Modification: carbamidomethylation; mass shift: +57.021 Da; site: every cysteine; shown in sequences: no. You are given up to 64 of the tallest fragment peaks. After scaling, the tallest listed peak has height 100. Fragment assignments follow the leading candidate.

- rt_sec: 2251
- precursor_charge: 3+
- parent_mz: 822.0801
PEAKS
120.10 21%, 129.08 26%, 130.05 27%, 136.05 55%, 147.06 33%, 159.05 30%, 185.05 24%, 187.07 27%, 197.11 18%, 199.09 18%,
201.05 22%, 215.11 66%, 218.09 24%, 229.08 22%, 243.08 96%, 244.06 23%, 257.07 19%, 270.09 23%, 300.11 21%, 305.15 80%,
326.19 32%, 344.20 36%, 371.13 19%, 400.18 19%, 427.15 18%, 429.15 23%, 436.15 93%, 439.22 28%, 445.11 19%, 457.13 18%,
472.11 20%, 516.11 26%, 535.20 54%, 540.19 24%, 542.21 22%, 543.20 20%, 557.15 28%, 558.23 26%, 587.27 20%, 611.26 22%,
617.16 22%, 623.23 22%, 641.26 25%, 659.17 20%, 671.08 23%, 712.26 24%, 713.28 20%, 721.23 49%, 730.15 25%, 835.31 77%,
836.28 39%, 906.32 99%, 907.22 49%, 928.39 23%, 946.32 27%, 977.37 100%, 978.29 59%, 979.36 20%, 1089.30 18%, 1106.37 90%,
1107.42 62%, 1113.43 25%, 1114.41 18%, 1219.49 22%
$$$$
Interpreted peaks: [(977.37, "y9"), (906.32, "y8"), (243.08, "b2"), (436.15, "y4"), (1106.37, "y10"), (305.15, "y3"), (835.31, "y7"), (215.11, "a2"), (1107.42, "y10 isotope"), (978.29, "y9 isotope"), (535.20, "y5"), (907.22, "y8 isotope"), (721.23, "y6"), (836.28, "y7 isotope"), (344.20, "b3"), (147.06, "y1"), (159.05, "imm W"), (439.22, "b4-H2O"), (946.32, "b9"), (130.05, "y1-NH3"), (129.08, "y1-H2O"), (641.26, "b6-H2O"), (712.26, "b7-H2O"), (540.19, "b5-H2O"), (218.09, "y2"), (429.15, "a4"), (928.39, "b9-H2O"), (201.05, "y2-NH3"), (1219.49, "y11"), (623.23, "b12++"), (659.17, "b6"), (457.13, "b4")]
Possible sequences:
* LETLTTASEIDALEAANWVMSAK [0.99]
Mods: none | Monoisotopic mass: 2463.2203 Da | Explained intensity: 67% | Bonds covered: 16 of 22 | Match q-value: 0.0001 | From protein: Signal recognition particle subunit SRP72 (Srp72, Q5BHY9) | Residues: 503-525 | Precursor neutral mass: 2463.218 Da

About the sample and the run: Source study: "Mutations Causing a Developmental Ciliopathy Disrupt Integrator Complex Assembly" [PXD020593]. Species listed for the study: Drosophila melanogaster and Homo sapiens. Sample details: strain: S2. Digestion of the proteins employed trypsin. Spectra from Orbitrap Fusion. The fragment scans are low resolution (about ±0.5 m/z).